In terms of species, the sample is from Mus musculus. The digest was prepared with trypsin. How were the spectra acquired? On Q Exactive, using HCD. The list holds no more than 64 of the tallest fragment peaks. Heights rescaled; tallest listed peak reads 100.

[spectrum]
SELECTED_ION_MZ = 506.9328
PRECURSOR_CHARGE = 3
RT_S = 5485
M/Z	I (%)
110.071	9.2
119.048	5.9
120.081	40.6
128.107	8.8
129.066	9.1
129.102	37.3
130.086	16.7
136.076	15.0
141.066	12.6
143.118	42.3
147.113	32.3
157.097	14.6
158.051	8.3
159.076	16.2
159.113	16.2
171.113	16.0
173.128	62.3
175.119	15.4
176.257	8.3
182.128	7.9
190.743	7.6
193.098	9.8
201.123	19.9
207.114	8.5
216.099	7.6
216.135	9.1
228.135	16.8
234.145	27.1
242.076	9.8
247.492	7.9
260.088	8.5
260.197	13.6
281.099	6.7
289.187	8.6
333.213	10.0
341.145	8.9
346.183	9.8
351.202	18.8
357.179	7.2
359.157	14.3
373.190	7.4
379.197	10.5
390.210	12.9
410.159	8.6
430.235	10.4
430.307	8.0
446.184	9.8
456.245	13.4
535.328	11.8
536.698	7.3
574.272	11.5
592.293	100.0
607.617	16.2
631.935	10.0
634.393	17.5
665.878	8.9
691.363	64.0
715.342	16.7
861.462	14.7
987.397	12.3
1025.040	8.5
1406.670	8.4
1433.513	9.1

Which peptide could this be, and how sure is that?
* ADIGVAMGIVGSDVSK 99%

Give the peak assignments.
129.102 -> y1-H2O, 130.086 -> y1-NH3, 147.113 -> y1, 159.076 -> a2, 216.135 -> y2-H2O, 228.135 -> int. GVA, 234.145 -> y2, 242.076 -> int. GSD-H2O, 260.088 -> int. GSD, 333.213 -> y3, 346.183 -> y7++, 357.179 -> b4, 359.157 -> int. VGSD, 373.190 -> int. AMGI, 430.235 -> y4-H2O, 456.245 -> b5, 592.293 -> y6, 691.363 -> y7, 715.342 -> b8, 861.462 -> y9

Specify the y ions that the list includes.
y1, y2, y3, y6, y7 and y9.

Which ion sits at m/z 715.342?
m/z 715.342: b8, the first 8 residues (ADIGVAMG), charge 1+.

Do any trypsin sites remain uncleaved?
It has none.